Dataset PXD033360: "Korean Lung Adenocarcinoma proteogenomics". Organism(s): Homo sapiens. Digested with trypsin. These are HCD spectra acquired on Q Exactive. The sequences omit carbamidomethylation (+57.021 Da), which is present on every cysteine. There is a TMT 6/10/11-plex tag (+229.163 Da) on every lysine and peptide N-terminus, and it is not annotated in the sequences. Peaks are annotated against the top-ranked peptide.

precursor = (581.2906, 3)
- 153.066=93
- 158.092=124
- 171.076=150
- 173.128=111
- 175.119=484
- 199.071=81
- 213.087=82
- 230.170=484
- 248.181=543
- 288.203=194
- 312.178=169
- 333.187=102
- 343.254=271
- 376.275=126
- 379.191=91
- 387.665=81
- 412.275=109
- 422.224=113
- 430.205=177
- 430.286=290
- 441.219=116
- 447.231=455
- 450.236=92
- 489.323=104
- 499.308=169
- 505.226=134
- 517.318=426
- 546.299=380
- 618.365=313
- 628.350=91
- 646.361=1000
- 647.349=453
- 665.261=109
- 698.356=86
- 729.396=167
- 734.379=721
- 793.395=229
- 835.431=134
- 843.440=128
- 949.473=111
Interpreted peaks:
* 175.119 = y1 +R
* 333.187 = y3 +SA
* 447.231 = y4 +N
* 546.299 = y5 +V
* 647.349 = y6 +T
* 734.379 = y7 +S
* 835.431 = y8 +T
* 949.473 = y9 +N
* 343.254 = b1 +L
* 430.286 = b2 +S
* 517.318 = b3 +S
* 646.361 = b4 +E
* 793.395 = b5 +M[Oxidation]
* 158.092 = y1-NH3
* 430.205 = y4-NH3
* 412.275 = b2-H2O
* 499.308 = b3-H2O
* 628.350 = b4-H2O
* 729.396 = b5-CH4SO
* 843.440 = b6-CH4SO
* 489.323 = a3
* 618.365 = a4
* 230.170 = cleaved tag
Hits: {"LSSEM[Oxidation]NTSTVNSAR": "high, 99%"}
Modifications: oxidation on M5
Formula: C66[13C]4H121N20[15N]O28S
Theoretical neutral mass: 1740.8515 Da
Mass error: -0.9 ppm
Matched intensity: 74%
Bonds covered: 12 of 13
Taxon: Homo sapiens